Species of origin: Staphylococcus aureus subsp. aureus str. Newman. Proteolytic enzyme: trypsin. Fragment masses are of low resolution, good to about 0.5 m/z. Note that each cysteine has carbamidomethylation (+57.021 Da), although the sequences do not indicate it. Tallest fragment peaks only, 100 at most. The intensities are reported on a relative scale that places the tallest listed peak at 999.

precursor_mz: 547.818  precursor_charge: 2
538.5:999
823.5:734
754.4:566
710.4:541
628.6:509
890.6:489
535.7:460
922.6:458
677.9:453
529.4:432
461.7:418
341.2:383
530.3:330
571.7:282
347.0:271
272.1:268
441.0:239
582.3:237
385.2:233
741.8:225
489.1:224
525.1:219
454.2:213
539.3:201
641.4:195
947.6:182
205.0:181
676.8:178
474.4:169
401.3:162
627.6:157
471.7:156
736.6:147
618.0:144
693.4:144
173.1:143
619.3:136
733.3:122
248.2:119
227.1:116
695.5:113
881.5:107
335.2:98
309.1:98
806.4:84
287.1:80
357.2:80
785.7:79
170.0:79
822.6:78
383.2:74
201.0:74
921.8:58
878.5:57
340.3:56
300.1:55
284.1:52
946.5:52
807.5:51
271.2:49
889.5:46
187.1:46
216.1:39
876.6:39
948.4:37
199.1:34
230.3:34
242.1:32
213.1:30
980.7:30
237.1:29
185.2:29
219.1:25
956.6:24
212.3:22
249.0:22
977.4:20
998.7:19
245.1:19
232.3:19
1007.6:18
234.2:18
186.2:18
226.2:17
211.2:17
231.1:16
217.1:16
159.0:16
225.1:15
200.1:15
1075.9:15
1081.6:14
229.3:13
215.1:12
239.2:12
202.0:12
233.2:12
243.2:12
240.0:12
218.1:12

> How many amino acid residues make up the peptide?
Its length is 10 residues.

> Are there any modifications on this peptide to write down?
Yes, the peptide is modified: a heavy SILAC label on K8.

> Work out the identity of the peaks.
205.0 -> y2 | 341.2 -> y3 | 454.2 -> y4 | 582.3 -> y5 | 710.4 -> y6 | 823.5 -> y7 | 922.6 -> y8 | 461.7 -> y8²⁺ | 173.1 -> b2 | 272.1 -> b3 | 385.2 -> b4 | 641.4 -> b6 | 754.4 -> b7 | 890.6 -> b8 | 947.6 -> b9 | 474.4 -> b9²⁺ | 187.1 -> y2-H2O | 693.4 -> y6-NH3 | 806.4 -> y7-NH3 | 357.2 -> a4 | 538.5 -> p-H2O²⁺ | 807.5 -> y7-NH3 iso1 | 948.4 -> b9 iso1

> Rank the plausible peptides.
TAVLQQLK(+8.01)GE (very high)

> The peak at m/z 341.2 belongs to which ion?
What appears at m/z 341.2 is y3, namely the last 3 residues (KGE), charge 1+.

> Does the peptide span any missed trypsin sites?
No.

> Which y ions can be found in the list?
y2, y3, y4, y5, y6, y7 and y8.